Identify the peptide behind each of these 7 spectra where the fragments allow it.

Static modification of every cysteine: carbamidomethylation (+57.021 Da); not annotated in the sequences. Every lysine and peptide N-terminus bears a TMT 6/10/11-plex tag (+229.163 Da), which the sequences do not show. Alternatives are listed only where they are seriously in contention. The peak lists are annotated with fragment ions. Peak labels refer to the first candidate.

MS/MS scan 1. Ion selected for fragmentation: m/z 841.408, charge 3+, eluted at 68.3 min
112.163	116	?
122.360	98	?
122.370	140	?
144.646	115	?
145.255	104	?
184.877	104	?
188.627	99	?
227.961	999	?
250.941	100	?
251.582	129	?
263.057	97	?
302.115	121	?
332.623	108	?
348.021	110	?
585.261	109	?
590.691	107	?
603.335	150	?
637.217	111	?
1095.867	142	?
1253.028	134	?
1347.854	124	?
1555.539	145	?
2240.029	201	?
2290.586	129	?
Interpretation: no peptide assigned

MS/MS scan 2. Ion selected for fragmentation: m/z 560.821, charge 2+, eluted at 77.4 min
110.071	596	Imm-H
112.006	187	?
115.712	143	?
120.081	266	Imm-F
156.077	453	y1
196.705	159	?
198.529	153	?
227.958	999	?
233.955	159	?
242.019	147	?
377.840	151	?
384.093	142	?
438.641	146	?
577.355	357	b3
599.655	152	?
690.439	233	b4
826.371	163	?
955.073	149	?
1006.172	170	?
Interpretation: SLFLQFH
P(correct): 50%
Other contenders: none

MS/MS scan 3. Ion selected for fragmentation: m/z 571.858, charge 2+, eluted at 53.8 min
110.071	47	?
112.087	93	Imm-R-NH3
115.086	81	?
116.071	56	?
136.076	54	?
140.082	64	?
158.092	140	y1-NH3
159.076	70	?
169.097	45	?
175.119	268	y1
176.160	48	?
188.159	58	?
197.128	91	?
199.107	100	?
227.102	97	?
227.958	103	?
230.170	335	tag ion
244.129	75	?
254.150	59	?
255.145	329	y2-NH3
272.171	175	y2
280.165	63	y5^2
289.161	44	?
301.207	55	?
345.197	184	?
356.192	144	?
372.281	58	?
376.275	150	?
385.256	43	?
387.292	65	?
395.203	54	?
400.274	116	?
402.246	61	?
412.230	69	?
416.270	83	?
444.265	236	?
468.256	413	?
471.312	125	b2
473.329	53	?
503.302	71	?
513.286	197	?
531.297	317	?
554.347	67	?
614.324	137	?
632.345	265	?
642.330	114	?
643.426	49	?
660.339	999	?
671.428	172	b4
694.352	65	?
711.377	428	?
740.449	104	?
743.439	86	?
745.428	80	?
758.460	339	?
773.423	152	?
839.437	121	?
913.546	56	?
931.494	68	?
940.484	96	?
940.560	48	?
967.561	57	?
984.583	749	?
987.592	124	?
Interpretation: QLLSLSPR
P(correct): 60%
Other contenders: QLLSSLPR (15%)
Two adjacent residues could be the other way round.

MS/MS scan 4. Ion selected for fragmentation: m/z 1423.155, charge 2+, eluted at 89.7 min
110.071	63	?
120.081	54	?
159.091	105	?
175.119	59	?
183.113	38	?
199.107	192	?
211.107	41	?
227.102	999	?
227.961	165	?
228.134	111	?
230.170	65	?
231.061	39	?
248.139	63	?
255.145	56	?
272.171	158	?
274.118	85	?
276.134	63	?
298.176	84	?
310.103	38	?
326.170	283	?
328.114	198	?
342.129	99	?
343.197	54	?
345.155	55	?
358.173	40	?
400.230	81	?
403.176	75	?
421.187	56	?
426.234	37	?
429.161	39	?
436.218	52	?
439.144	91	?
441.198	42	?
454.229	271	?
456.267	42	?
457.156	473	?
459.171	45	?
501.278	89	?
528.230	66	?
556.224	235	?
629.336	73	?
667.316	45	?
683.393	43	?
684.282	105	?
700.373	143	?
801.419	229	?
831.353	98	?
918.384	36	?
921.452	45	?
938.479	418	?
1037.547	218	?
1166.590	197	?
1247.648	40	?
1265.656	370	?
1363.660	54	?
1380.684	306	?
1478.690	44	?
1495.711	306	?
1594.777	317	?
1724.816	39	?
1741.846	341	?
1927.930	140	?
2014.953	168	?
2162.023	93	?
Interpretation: no reliable match

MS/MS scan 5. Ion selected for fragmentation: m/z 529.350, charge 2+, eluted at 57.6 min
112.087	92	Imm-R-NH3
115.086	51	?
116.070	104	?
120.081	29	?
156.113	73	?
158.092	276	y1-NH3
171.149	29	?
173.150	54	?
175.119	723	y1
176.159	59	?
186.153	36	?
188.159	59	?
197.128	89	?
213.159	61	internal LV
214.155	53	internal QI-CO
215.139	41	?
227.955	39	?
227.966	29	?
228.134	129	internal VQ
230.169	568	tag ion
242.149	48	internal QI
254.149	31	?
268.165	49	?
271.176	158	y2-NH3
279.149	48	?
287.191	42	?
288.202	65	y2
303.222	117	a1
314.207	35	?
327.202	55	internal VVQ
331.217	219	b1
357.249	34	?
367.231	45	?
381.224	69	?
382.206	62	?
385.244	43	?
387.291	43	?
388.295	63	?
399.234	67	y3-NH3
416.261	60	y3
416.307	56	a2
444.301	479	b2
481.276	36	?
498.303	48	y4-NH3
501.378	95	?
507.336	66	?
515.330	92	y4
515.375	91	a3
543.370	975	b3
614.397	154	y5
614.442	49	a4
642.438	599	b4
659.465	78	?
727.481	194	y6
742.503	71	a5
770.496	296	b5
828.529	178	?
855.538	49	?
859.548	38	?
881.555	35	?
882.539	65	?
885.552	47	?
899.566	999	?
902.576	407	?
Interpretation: TLVVQIR
P(correct): 90%
Other contenders: none
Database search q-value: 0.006

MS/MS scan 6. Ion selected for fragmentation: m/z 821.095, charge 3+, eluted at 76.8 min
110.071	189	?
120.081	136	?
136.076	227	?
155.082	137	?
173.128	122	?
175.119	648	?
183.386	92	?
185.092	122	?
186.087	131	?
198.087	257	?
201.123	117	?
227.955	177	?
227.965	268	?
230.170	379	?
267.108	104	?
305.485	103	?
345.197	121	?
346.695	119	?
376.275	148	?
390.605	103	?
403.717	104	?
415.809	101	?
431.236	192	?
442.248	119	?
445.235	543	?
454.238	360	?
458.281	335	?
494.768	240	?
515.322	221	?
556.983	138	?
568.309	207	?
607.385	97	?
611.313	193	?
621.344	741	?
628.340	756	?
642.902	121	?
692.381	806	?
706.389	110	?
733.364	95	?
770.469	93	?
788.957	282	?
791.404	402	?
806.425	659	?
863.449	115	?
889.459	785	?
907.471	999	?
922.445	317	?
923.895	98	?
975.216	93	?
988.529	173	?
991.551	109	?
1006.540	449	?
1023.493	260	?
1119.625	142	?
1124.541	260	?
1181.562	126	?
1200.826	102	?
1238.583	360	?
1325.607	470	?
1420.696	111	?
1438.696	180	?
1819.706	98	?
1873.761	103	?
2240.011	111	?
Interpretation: unidentified

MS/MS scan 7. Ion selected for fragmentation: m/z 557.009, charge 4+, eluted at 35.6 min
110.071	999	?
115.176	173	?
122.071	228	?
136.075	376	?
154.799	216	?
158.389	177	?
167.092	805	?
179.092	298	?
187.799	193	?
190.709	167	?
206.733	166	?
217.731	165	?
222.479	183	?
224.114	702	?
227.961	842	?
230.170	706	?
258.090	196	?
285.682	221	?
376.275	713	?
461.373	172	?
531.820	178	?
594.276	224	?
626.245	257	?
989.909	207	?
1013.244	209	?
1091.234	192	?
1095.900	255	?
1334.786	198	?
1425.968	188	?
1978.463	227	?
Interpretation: no peptide assigned

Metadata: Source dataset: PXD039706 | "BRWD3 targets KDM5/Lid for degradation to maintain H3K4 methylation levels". The specimen is from Drosophila melanogaster. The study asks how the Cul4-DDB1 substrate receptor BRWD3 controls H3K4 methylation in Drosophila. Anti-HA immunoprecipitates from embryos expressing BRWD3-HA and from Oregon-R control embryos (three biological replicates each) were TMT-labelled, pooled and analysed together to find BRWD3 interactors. Proteins were proteolysed with trypsin. Tandem mass spectra were obtained on Orbitrap Fusion by means of HCD fragmentation.